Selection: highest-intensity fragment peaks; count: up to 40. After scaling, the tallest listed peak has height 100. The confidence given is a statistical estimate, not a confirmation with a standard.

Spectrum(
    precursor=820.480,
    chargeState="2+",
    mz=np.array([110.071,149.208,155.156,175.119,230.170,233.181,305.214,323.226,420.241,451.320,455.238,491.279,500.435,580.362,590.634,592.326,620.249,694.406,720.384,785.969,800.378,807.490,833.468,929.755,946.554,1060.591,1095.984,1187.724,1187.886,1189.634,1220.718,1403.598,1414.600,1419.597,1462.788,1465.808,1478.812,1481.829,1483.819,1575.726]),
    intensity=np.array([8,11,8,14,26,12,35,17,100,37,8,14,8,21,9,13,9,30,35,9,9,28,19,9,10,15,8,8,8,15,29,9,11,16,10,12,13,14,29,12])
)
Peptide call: (+304.21)-N(+0.98)ATQILNEK(+304.21) - 0.99
Elemental formula: C59[13C]14H124N14[15N]4O23
Calculated monoisotopic mass: 1638.9438 Da
Matched intensity: 57%
Cleavages seen: 8 of 8
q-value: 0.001
Stretches of unproven order: none
Annotated peaks: b1 420.241, y1 451.320, cleaved tag 305.214, b4 720.384, y3 694.406, y8 1220.718, y4 807.490, y2 580.362, b5 833.468, b7 1060.591, b8 1189.634, b2 491.279, b3 592.326, b6 946.554

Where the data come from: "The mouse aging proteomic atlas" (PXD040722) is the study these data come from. The sample is from Mus musculus. Sample conditions: strain: C57BL/6J; genotype: wild type; mixed in run: ages 6, 15, 24 and 30 months. The digestion used trypsin. Tandem mass spectra were obtained on Orbitrap Fusion Lumos.